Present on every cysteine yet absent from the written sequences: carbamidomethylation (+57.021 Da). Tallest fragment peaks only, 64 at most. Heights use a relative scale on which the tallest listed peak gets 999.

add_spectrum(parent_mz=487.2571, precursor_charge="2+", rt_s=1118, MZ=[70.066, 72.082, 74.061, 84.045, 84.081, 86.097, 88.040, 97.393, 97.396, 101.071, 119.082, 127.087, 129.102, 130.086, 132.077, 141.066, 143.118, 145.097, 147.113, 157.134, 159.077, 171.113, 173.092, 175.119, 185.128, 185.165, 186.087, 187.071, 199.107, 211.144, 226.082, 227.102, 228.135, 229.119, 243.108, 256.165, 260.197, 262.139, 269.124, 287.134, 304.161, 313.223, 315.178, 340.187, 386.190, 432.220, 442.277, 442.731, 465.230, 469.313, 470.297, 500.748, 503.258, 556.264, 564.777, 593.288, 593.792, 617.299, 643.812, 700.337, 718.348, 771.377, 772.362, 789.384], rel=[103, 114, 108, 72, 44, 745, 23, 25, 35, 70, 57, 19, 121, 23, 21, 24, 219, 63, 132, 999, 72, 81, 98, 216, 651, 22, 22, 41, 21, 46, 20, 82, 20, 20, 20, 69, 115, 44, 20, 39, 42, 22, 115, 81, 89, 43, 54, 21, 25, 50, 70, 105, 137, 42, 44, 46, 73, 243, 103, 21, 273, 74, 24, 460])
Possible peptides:
  ALATNAQER, 99%
PTMs: none; Share of listed intensity explained: 65%; Bonds covered: 7 of 8; Protein match: Alpha-N-acetylglucosaminidase (PLOB_00011501, A0ABN8R0S6); Taxon: Porites lobata; Stretches of unproven order: A1-L2
Peak identities:
- immonium T, 74.061
- immonium E-H2O, 84.045
- immonium L/I, 86.097
- immonium Q, 101.071
- int AT-CO, 145.097
- a2, 157.134
- int AT, 173.092
- y1, 175.119
- b2, 185.128
- int NA, 186.087
- b3, 256.165
- y2-NH3, 287.134
- y2, 304.161
- y7-H2O(2+), 386.190
- y3, 432.220
- y8-H2O(2+), 442.731
- y4, 503.258
- y5, 617.299
- y6-H2O, 700.337
- y6, 718.348
- y7-H2O, 771.377
- y7-NH3, 772.362
- y7, 789.384

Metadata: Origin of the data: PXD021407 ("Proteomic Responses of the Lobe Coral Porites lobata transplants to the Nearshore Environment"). The sample was prepared from Porites lobata. Recorded for this sample: material: coral fragment; extract: host S9 post-mitochondrial protein fraction, tryptic digest. Protease used: trypsin. For these measurements the instrument was Q Exactive and fragmentation was done by HCD.